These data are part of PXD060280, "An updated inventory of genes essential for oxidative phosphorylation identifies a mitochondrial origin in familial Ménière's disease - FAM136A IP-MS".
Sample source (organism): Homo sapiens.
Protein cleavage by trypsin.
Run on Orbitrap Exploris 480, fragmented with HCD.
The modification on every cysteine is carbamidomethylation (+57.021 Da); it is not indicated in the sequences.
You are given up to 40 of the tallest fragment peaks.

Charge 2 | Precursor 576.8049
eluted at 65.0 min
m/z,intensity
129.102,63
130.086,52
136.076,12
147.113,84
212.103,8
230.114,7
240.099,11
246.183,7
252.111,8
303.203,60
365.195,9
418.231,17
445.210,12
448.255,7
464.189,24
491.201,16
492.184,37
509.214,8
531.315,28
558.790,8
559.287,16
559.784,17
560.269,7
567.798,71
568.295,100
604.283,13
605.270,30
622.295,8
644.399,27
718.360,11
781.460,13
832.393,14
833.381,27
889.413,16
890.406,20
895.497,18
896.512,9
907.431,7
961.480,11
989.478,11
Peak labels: y1-H2O at 129.102, y1-NH3 at 130.086, y1 at 147.113, a2 at 230.114, b2-H2O at 240.099, y2 at 246.183, int NH at 252.111, y3 at 303.203, int NHI at 365.195, y4 at 418.231, b8-H2O^2 at 445.210, y8^2 at 448.255, b4-H2O at 491.201, b4-NH3 at 492.184, b4 at 509.214, y5 at 531.315, precursor-H2O^2 at 567.798, precursor-NH3^2 at 568.295, b5-H2O at 604.283, b5-NH3 at 605.270, b5 at 622.295, y6 at 644.399, b6-NH3 at 718.360, y7 at 781.460, b7-H2O at 832.393, b7-NH3 at 833.381, b8-H2O at 889.413, b8-NH3 at 890.406, y8 at 895.497, b8 at 907.431, b9-NH3 at 989.478
Possible identities:
  QENHIIDGVK (prob. 99%)
Mods: none; Error: +1.5 ppm; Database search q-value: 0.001; From protein: SRA stem-loop-interacting RNA-binding protein, mitochondrial (SLIRP, Q9GZT3); Position in protein: 79-88; Organism: Homo sapiens